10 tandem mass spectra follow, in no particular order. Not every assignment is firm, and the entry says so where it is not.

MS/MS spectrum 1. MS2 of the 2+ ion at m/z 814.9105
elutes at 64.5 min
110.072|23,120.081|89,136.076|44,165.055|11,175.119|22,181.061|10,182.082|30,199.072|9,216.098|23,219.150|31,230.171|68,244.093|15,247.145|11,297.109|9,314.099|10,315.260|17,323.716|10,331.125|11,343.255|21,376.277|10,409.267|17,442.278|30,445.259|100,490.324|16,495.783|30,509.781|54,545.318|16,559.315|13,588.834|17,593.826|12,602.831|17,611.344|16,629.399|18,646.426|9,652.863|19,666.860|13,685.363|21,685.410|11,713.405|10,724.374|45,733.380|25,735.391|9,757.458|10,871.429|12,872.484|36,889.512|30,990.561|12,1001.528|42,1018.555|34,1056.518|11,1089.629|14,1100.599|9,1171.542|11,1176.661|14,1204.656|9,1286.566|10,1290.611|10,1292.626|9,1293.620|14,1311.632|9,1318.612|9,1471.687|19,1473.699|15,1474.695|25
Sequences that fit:
1. [+229.1629]-IFRQDEVSQDY [very strong, 99%]
PTMs: a TMT 6/10/11-plex tag on the N-terminus; Formula: C69[13C]4H110N17[15N]O24; Calculated monoisotopic mass: 1627.8045 Da; Explained intensity: 61%; Cleavages seen: 9 of 10; Residues the ladder does not order: Q4-D5
Peak annotations:
110.072|23 ?,120.081|89 immonium F,136.076|44 immonium Y,165.055|11 ?,175.119|22 ?,181.061|10 ?,182.082|30 y(1),199.072|9 ?,216.098|23 internal-SQ,219.150|31 ?,230.171|68 tag ion,244.093|15 internal-QD,247.145|11 ?,297.109|9 y(2),314.099|10 ?,315.260|17 a(1),323.716|10 ?,331.125|11 internal-SQD,343.255|21 b(1),376.277|10 ?,409.267|17 ?,442.278|30 ?,445.259|100 b(5)^2,490.324|16 b(2),495.783|30 ?,509.781|54 b(6)^2,545.318|16 ?,559.315|13 b(7)^2,588.834|17 ?,593.826|12 b(8)-H2O^2,602.831|17 b(8)^2,611.344|16 ?,629.399|18 b(3)-NH3,646.426|9 b(3),652.863|19 ?,666.860|13 b(9)^2,685.363|21 ?,685.410|11 ?,713.405|10 ?,724.374|45 b(10)^2,733.380|25 ?,735.391|9 ?,757.458|10 b(4)-NH3,871.429|12 ?,872.484|36 b(5)-NH3,889.512|30 b(5),990.561|12 a(6),1001.528|42 b(6)-NH3,1018.555|34 b(6),1056.518|11 ?,1089.629|14 ?,1100.599|9 b(7)-NH3,1171.542|11 ?,1176.661|14 a(8),1204.656|9 b(8),1286.566|10 y(10),1290.611|10 ?,1292.626|9 ?,1293.620|14 ?,1311.632|9 ?,1318.612|9 ?,1471.687|19 ?,1473.699|15 ?,1474.695|25 ?

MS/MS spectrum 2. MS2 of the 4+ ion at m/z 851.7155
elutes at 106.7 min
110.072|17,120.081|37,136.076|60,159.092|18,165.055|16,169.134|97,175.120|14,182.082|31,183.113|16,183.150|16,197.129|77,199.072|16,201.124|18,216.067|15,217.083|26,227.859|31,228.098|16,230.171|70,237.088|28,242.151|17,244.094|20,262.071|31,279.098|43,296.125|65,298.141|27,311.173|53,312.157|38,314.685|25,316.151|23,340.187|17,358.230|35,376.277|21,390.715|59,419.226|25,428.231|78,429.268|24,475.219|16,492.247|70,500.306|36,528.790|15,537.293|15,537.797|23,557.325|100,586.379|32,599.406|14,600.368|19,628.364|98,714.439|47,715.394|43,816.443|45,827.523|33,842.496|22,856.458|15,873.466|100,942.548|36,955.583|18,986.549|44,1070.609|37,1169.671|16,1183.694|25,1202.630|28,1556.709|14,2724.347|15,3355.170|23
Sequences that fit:
1. [+229.1629]-QAAGASTGLSELDSLLQDLQK[+229.1629]IDVPVNY [strong, 90%]
PTMs: a TMT 6/10/11-plex tag on the N-terminus and a TMT 6/10/11-plex tag on K21; Formula: C144[13C]8H249N35[15N]2O50; Calculated monoisotopic mass: 3402.8288 Da; Explained intensity: 52%; Cleavages seen: 13 of 27; Residues the ladder does not order: S10-E11, L12-V24, P25-V26
Peak annotations:
110.072|17 ?,120.081|37 ?,136.076|60 immonium Y,159.092|18 ?,165.055|16 ?,169.134|97 ?,175.120|14 ?,182.082|31 y(1),183.113|16 ?,183.150|16 ?,197.129|77 ?,199.072|16 ?,201.124|18 ?,216.067|15 ?,217.083|26 ?,227.859|31 ?,228.098|16 ?,230.171|70 tag ion,237.088|28 ?,242.151|17 ?,244.094|20 ?,262.071|31 ?,279.098|43 y(2)-NH3,296.125|65 y(2),298.141|27 internal-LDS-H2O,311.173|53 internal-PVN,312.157|38 internal-DVP,314.685|25 ?,316.151|23 internal-LDS,340.187|17 ?,358.230|35 b(1),376.277|21 ?,390.715|59 ?,419.226|25 ?,428.231|78 ?,429.268|24 b(2),475.219|16 y(4)-NH3,492.247|70 y(4),500.306|36 b(3),528.790|15 ?,537.293|15 ?,537.797|23 ?,557.325|100 b(4),586.379|32 internal-K[+229.1629]ID,599.406|14 internal-LQK[+229.1629],600.368|19 a(5),628.364|98 b(5),714.439|47 internal-DLQK[+229.1629],715.394|43 b(6),816.443|45 b(7),827.523|33 ?,842.496|22 ?,856.458|15 ?,873.466|100 b(8),942.548|36 ?,955.583|18 ?,986.549|44 b(9),1070.609|37 ?,1169.671|16 ?,1183.694|25 ?,1202.630|28 b(11),1556.709|14 ?,2724.347|15 ?,3355.170|23 ?

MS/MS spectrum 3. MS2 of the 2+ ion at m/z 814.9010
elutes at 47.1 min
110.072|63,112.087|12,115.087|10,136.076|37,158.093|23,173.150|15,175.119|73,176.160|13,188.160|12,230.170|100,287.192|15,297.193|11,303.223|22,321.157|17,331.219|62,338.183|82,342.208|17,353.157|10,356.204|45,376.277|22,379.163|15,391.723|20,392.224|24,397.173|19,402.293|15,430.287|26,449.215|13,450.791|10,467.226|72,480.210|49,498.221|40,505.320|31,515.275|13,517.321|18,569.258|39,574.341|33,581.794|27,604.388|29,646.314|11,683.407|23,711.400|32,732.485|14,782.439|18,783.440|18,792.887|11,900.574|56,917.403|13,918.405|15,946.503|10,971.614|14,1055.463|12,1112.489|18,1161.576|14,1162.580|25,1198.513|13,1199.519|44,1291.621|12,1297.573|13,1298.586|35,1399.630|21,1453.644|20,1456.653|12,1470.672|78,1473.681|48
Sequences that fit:
1. [+229.1629]-TVSGHAYTDEYR via the M+1 peak [very strong, 99%]
PTMs: a TMT 6/10/11-plex tag on the N-terminus; Formula: C68[13C]4H107N18[15N]O24; Calculated monoisotopic mass: 1626.7841 Da; Explained intensity: 56%; Cleavages seen: 9 of 11; Residues the ladder does not order: Y7-D9
Peak annotations:
110.072|63 immonium H,112.087|12 immonium R-NH3,115.087|10 ?,136.076|37 immonium Y,158.093|23 y(1)-NH3,173.150|15 ?,175.119|73 y(1),176.160|13 ?,188.160|12 ?,230.170|100 tag ion,287.192|15 ?,297.193|11 ?,303.223|22 a(1),321.157|17 y(2)-NH3,331.219|62 b(1),338.183|82 y(2),342.208|17 ?,353.157|10 internal-SGHA,356.204|45 ?,376.277|22 ?,379.163|15 ?,391.723|20 b(6)^2,392.224|24 b(6)^2 M+1,397.173|19 ?,402.293|15 a(2),430.287|26 b(2),449.215|13 y(3)-H2O,450.791|10 ?,467.226|72 y(3),480.210|49 ?,498.221|40 ?,505.320|31 ?,515.275|13 ?,517.321|18 b(3),569.258|39 ?,574.341|33 b(4),581.794|27 ?,604.388|29 ?,646.314|11 ?,683.407|23 a(5),711.400|32 b(5),732.485|14 ?,782.439|18 b(6),783.440|18 b(6) M+1,792.887|11 ?,900.574|56 ?,917.403|13 y(7),918.405|15 y(7) M+1,946.503|10 ?,971.614|14 ?,1055.463|12 ?,1112.489|18 ?,1161.576|14 b(9),1162.580|25 b(9) M+1,1198.513|13 y(10),1199.519|44 y(10) M+1,1291.621|12 ?,1297.573|13 y(11),1298.586|35 y(11) M+1,1399.630|21 ?,1453.644|20 ?,1456.653|12 ?,1470.672|78 ?,1473.681|48 ?

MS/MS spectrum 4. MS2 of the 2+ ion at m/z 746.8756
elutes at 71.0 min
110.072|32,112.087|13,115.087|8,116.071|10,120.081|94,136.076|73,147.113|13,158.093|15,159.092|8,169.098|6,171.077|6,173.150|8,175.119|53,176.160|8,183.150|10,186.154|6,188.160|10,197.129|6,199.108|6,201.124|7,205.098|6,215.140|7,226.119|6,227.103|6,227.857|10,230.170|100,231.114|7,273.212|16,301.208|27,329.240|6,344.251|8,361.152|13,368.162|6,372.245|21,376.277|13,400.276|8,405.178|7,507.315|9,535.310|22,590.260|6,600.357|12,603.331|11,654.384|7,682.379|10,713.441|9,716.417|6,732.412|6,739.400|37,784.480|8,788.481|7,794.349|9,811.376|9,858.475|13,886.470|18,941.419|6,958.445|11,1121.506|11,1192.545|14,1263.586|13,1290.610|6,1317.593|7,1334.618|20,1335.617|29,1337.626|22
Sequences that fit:
1. [+229.1629]-AAYFGFYD[-18.0106]TAR [moderate, 70%]
2. [+229.1629]-AAYFGFYDT[-18.0106]AR [very weak, 15%]
Same sequence; the site is what is uncertain.
Peak annotations, assuming the first:
110.072|32 ?,112.087|13 immonium R-NH3,115.087|8 ?,116.071|10 ?,120.081|94 immonium F,136.076|73 immonium Y,147.113|13 ?,158.093|15 y(1)-NH3,159.092|8 ?,169.098|6 ?,171.077|6 ?,173.150|8 ?,175.119|53 y(1),176.160|8 ?,183.150|10 ?,186.154|6 ?,188.160|10 ?,197.129|6 ?,199.108|6 ?,201.124|7 ?,205.098|6 internal-FG,215.140|7 ?,226.119|6 ?,227.103|6 ?,227.857|10 ?,230.170|100 tag ion,231.114|7 ?,273.212|16 a(1),301.208|27 b(1),329.240|6 ?,344.251|8 a(2),361.152|13 ?,368.162|6 internal-YFG,372.245|21 b(2),376.277|13 ?,400.276|8 ?,405.178|7 ?,507.315|9 a(3),535.310|22 b(3),590.260|6 y(5)-NH3,600.357|12 ?,603.331|11 ?,654.384|7 a(4),682.379|10 b(4),713.441|9 ?,716.417|6 ?,732.412|6 ?,739.400|37 b(5),784.480|8 ?,788.481|7 ?,794.349|9 y(7)-NH3,811.376|9 y(7),858.475|13 a(6),886.470|18 b(6),941.419|6 y(8)-NH3,958.445|11 y(8),1121.506|11 y(9),1192.545|14 y(10),1263.586|13 ?,1290.610|6 ?,1317.593|7 ?,1334.618|20 ?,1335.617|29 ?,1337.626|22 ?

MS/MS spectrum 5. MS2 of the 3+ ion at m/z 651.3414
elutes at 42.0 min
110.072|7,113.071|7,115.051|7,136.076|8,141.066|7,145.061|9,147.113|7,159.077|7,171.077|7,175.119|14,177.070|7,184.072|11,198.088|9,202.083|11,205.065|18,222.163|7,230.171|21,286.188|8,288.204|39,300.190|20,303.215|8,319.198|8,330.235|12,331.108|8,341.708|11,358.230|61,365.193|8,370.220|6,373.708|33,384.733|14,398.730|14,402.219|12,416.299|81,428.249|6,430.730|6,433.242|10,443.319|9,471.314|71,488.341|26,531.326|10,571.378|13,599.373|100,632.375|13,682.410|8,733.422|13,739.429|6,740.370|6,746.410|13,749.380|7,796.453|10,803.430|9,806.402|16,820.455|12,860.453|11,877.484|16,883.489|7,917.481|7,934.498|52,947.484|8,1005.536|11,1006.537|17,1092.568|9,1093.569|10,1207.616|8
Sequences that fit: no confident match

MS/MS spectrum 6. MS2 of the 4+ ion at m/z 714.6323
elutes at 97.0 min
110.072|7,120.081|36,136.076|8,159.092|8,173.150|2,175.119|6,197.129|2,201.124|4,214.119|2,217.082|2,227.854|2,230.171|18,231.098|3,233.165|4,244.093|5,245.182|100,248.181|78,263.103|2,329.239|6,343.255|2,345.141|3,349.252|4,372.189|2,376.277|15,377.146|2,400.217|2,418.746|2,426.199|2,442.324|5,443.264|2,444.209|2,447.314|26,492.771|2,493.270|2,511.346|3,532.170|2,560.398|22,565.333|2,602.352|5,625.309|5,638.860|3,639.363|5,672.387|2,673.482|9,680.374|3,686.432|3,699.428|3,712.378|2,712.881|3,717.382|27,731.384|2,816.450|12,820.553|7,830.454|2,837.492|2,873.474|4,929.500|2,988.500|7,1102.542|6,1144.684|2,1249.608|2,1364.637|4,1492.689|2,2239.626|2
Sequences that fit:
1. [+229.1629]-VLC[+57.0215]DVGDNFDQVTENVFILAK[+229.1629] via the M+1 peak [very strong, 99%]
PTMs: a TMT 6/10/11-plex tag on the N-terminus, carbamidomethylation on C3 and a TMT 6/10/11-plex tag on K21; Formula: C122[13C]8H206N28[15N]2O39S; Calculated monoisotopic mass: 2853.4988 Da; Explained intensity: 42%; Cleavages seen: 16 of 20; Residues the ladder does not order: V12-V16
Peak annotations:
110.072|7 ?,120.081|36 immonium F,136.076|8 ?,159.092|8 ?,173.150|2 ?,175.119|6 ?,197.129|2 ?,201.124|4 ?,214.119|2 ?,217.082|2 ?,227.854|2 ?,230.171|18 tag ion,231.098|3 ?,233.165|4 ?,244.093|5 ?,245.182|100 ?,248.181|78 ?,263.103|2 ?,329.239|6 b(1),343.255|2 ?,345.141|3 internal-TEN,349.252|4 ?,372.189|2 ?,376.277|15 y(1),377.146|2 internal-DNF,400.217|2 ?,418.746|2 ?,426.199|2 ?,442.324|5 b(2),443.264|2 ?,444.209|2 internal-DQVT,447.314|26 y(2),492.771|2 ?,493.270|2 ?,511.346|3 ?,532.170|2 ?,560.398|22 y(3),565.333|2 ?,602.352|5 b(3),625.309|5 ?,638.860|3 ?,639.363|5 ?,672.387|2 ?,673.482|9 y(4),680.374|3 ?,686.432|3 ?,699.428|3 ?,712.378|2 ?,712.881|3 ?,717.382|27 b(4),731.384|2 ?,816.450|12 b(5),820.553|7 y(5),830.454|2 ?,837.492|2 ?,873.474|4 b(6),929.500|2 ?,988.500|7 b(7),1102.542|6 b(8),1144.684|2 ?,1249.608|2 b(9),1364.637|4 b(10),1492.689|2 b(11),2239.626|2 ?

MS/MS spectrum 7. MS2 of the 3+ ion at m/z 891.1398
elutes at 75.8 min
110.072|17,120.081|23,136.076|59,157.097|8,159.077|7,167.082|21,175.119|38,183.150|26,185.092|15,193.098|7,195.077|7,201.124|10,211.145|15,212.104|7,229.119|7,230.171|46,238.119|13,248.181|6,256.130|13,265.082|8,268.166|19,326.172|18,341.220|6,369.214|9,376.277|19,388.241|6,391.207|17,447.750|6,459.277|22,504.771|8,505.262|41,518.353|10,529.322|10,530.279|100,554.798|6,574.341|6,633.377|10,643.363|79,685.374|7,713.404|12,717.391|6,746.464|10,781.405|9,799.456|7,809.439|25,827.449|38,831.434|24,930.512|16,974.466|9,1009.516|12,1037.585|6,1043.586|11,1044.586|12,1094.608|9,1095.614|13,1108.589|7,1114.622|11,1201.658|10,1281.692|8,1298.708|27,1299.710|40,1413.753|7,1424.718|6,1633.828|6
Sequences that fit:
1. [+229.1629]-NADIPSPLGYN[+0.9840]PSALVNQSEVVR via the M+1 peak [strong, 85%]
2. [+229.1629]-NADIPSPLGYNPSALVNQSEVVR via the M+2 peak [very weak, 5%]
The extra dalton could be deamidation or an isotope peak.
PTMs: a TMT 6/10/11-plex tag on the N-terminus and deamidation on N11; Formula: C114[13C]4H189N30[15N]O39; Calculated monoisotopic mass: 2669.3863 Da; Explained intensity: 71%; Cleavages seen: 13 of 22; Residues the ladder does not order: N1-D3, P5-S6, P7-L8, Y10-N11, Q18-V22
Peak annotations, assuming the first:
110.072|17 ?,120.081|23 ?,136.076|59 immonium Y,157.097|8 internal-PS-CO,159.077|7 internal-SA,167.082|21 internal-PS-H2O,175.119|38 y(1),183.150|26 internal-IP-CO,185.092|15 internal-PS,193.098|7 ?,195.077|7 ?,201.124|10 internal-DI-CO,211.145|15 internal-IP,212.104|7 ?,229.119|7 internal-DI,230.171|46 tag ion,238.119|13 internal-PSA-H2O,248.181|6 ?,256.130|13 internal-PSA,265.082|8 ?,268.166|19 internal-PLG,326.172|18 internal-DIP,341.220|6 ?,369.214|9 internal-PSAL,376.277|19 ?,388.241|6 ?,391.207|17 ?,447.750|6 ?,459.277|22 ?,504.771|8 ?,505.262|41 ?,518.353|10 ?,529.322|10 ?,530.279|100 b(3),554.798|6 ?,574.341|6 ?,633.377|10 ?,643.363|79 b(4),685.374|7 ?,713.404|12 ?,717.391|6 y(6),746.464|10 ?,781.405|9 ?,799.456|7 a(6),809.439|25 b(6)-H2O,827.449|38 b(6),831.434|24 y(7),930.512|16 y(8),974.466|9 ?,1009.516|12 ?,1037.585|6 b(8),1043.586|11 y(9),1044.586|12 y(9) M+1,1094.608|9 b(9),1095.614|13 b(9) M+1,1108.589|7 ?,1114.622|11 y(10),1201.658|10 y(11),1281.692|8 y(12)-NH3,1298.708|27 y(12),1299.710|40 y(12) M+1,1413.753|7 ?,1424.718|6 ?,1633.828|6 y(15)

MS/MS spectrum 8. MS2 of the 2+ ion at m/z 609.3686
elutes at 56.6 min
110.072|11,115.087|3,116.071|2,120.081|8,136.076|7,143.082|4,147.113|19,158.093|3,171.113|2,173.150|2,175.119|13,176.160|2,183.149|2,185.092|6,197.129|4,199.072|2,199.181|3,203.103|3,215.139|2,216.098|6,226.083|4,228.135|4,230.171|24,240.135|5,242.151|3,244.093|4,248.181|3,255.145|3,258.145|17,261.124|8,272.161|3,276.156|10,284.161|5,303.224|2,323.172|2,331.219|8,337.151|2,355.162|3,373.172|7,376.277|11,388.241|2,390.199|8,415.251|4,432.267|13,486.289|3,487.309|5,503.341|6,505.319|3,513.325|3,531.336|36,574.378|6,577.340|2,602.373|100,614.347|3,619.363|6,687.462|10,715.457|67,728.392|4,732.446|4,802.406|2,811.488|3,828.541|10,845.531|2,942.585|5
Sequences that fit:
1. TTVALINEK[+229.1629] [strong, 90%]
PTMs: a TMT 6/10/11-plex tag on K9; Formula: C51[13C]4H97N12[15N]O17; Calculated monoisotopic mass: 1216.7230 Da; Explained intensity: 13%; Cleavages seen: 6 of 8; Residues the ladder does not order: V3-A4
Peak annotations:
110.072|11 ?,115.087|3 ?,116.071|2 ?,120.081|8 ?,136.076|7 ?,143.082|4 ?,147.113|19 ?,158.093|3 ?,171.113|2 ?,173.150|2 ?,175.119|13 ?,176.160|2 ?,183.149|2 ?,185.092|6 b(2)-H2O,197.129|4 ?,199.072|2 ?,199.181|3 ?,203.103|3 b(2),215.139|2 ?,216.098|6 ?,226.083|4 ?,228.135|4 ?,230.171|24 tag ion,240.135|5 ?,242.151|3 ?,244.093|4 ?,248.181|3 ?,255.145|3 ?,258.145|17 ?,261.124|8 ?,272.161|3 ?,276.156|10 ?,284.161|5 b(3)-H2O,303.224|2 ?,323.172|2 ?,331.219|8 ?,337.151|2 ?,355.162|3 ?,373.172|7 ?,376.277|11 y(1),388.241|2 ?,390.199|8 ?,415.251|4 ?,432.267|13 ?,486.289|3 b(5),487.309|5 y(2)-H2O,503.341|6 ?,505.319|3 y(2),513.325|3 ?,531.336|36 ?,574.378|6 ?,577.340|2 ?,602.373|100 ?,614.347|3 ?,619.363|6 y(3),687.462|10 ?,715.457|67 ?,728.392|4 ?,732.446|4 y(4),802.406|2 ?,811.488|3 ?,828.541|10 ?,845.531|2 y(5),942.585|5 ?

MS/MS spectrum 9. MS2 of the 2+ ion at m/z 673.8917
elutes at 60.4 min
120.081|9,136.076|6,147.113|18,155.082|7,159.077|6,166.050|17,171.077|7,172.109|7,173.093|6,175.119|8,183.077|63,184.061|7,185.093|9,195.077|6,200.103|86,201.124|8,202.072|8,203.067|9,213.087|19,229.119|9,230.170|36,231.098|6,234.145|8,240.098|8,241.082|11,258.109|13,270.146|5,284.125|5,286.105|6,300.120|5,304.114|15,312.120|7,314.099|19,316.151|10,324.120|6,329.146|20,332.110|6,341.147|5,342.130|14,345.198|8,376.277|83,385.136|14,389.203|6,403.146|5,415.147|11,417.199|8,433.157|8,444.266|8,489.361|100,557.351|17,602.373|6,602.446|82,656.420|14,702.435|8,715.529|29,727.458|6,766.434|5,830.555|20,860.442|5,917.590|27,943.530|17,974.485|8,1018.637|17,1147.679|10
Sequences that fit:
1. AQETSDIILK[+229.1629] [very strong, 99%]
PTMs: a TMT 6/10/11-plex tag on K10; Formula: C56[13C]4H104N13[15N]O20; Calculated monoisotopic mass: 1345.7656 Da; Explained intensity: 68%; Cleavages seen: 8 of 9; Residues the ladder does not order: A1-Q2
Peak annotations:
120.081|9 ?,136.076|6 ?,147.113|18 ?,155.082|7 ?,159.077|6 ?,166.050|17 ?,171.077|7 ?,172.109|7 a(2),173.093|6 ?,175.119|8 ?,183.077|63 b(2)-NH3,184.061|7 ?,185.093|9 ?,195.077|6 ?,200.103|86 b(2),201.124|8 internal-DI-CO,202.072|8 ?,203.067|9 internal-SD,213.087|19 internal-ET-H2O,229.119|9 internal-DI,230.170|36 tag ion,231.098|6 internal-ET,234.145|8 ?,240.098|8 internal-QE-H2O,241.082|11 ?,258.109|13 internal-QE,270.146|5 ?,284.125|5 ?,286.105|6 internal-TSD-H2O,300.120|5 ?,304.114|15 internal-TSD,312.120|7 b(3)-NH3,314.099|19 ?,316.151|10 internal-SDI,324.120|6 ?,329.146|20 b(3),332.110|6 ?,341.147|5 ?,342.130|14 ?,345.198|8 ?,376.277|83 y(1),385.136|14 ?,389.203|6 ?,403.146|5 ?,415.147|11 ?,417.199|8 internal-TSDI,433.157|8 internal-ETSD,444.266|8 ?,489.361|100 y(2),557.351|17 ?,602.373|6 ?,602.446|82 y(3),656.420|14 ?,702.435|8 ?,715.529|29 y(4),727.458|6 ?,766.434|5 ?,830.555|20 y(5),860.442|5 ?,917.590|27 y(6),943.530|17 ?,974.485|8 ?,1018.637|17 y(7),1147.679|10 y(8)

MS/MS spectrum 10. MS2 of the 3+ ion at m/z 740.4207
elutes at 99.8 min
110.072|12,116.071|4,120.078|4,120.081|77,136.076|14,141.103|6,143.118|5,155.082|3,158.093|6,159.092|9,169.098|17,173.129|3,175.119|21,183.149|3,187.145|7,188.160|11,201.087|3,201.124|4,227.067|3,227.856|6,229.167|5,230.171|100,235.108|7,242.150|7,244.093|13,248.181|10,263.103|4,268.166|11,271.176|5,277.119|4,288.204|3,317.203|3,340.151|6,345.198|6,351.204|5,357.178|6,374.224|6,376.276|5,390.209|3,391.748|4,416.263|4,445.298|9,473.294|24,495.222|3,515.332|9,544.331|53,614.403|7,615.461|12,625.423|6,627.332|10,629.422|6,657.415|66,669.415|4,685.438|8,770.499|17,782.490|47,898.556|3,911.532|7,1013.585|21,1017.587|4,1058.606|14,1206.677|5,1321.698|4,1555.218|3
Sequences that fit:
1. [+229.1629]-SGVALLQDFFEPAVVQLR via the M+1 peak [very strong, 99%]
PTMs: a TMT 6/10/11-plex tag on the N-terminus; Formula: C100[13C]4H165N24[15N]O28; Calculated monoisotopic mass: 2217.2360 Da; Explained intensity: 76%; Cleavages seen: 17 of 17; Residues the ladder does not order: none
Peak annotations:
110.072|12 ?,116.071|4 ?,120.078|4 ?,120.081|77 immonium F,136.076|14 ?,141.103|6 internal-PA-CO,143.118|5 ?,155.082|3 ?,158.093|6 y(1)-NH3,159.092|9 ?,169.098|17 internal-PA,173.129|3 ?,175.119|21 y(1),183.149|3 ?,187.145|7 ?,188.160|11 ?,201.087|3 ?,201.124|4 ?,227.067|3 ?,227.856|6 ?,229.167|5 ?,230.171|100 tag ion,235.108|7 internal-DF-CO,242.150|7 internal-LQ,244.093|13 internal-QD,248.181|10 ?,263.103|4 internal-DF,268.166|11 internal-PAV,271.176|5 y(2)-NH3,277.119|4 internal-FE,288.204|3 y(2),317.203|3 b(1),340.151|6 ?,345.198|6 ?,351.204|5 ?,357.178|6 internal-LQD,374.224|6 b(2),376.276|5 ?,390.209|3 ?,391.748|4 y(7)^2,416.263|4 y(3),445.298|9 a(3),473.294|24 b(3),495.222|3 ?,515.332|9 y(4),544.331|53 b(4),614.403|7 y(5),615.461|12 ?,625.423|6 ?,627.332|10 ?,629.422|6 a(5),657.415|66 b(5),669.415|4 ?,685.438|8 y(6),770.499|17 b(6),782.490|47 y(7),898.556|3 b(7),911.532|7 y(8),1013.585|21 b(8),1017.587|4 ?,1058.606|14 y(9),1206.677|5 ?,1321.698|4 ?,1555.218|3 ?

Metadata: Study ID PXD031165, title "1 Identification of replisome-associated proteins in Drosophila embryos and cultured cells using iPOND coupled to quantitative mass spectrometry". Organism of origin: Drosophila melanogaster. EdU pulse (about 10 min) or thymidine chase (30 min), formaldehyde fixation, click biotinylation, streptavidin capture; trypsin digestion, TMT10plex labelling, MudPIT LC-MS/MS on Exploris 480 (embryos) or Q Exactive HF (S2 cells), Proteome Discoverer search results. The sample: extract: iPOND streptavidin pull-down of EdU-labelled nascent chromatin; multiplexed conditions: EdU pulse and thymidine chase replicates. The proteins underwent trypsin digestion. Method used for fragmentation: HCD.